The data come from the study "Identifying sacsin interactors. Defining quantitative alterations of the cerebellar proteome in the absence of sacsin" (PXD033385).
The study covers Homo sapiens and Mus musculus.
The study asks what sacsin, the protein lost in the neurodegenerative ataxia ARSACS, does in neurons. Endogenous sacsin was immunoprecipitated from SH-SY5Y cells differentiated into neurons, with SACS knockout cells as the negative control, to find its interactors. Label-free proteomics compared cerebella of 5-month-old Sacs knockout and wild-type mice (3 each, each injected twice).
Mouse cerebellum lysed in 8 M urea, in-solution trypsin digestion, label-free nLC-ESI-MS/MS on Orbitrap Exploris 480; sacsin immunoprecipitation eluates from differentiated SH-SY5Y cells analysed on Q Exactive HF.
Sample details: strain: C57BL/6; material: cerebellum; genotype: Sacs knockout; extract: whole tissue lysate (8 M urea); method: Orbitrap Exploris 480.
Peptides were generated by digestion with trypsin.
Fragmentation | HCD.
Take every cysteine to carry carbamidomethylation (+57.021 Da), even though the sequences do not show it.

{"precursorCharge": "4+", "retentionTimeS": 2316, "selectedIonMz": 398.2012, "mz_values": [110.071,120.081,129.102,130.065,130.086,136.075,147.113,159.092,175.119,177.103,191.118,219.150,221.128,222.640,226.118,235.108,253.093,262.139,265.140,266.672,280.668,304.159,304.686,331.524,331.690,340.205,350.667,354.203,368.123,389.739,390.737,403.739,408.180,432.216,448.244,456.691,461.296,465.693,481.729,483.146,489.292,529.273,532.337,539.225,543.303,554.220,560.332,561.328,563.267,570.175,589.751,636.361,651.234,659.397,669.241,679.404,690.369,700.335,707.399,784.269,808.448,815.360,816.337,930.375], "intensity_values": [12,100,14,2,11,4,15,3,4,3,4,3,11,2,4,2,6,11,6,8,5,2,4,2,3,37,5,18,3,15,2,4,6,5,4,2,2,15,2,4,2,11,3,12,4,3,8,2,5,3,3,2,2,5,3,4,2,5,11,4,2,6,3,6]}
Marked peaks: 110.071 (H immonium), 120.081 (F immonium), 136.075 (Y immonium), 159.092 (W immonium), 175.119 (y1), 265.140 (y4++), 304.159 (y2), 432.216 (y3), 481.729 (b7++), 529.273 (y4)
Suggested sequence: KHEYWFAVPQER
ID confidence: very likely, 90%
Molecular formula: C75H104N20O19; Calculated mass: 1588.7787 Da; Explained intensity: 31%; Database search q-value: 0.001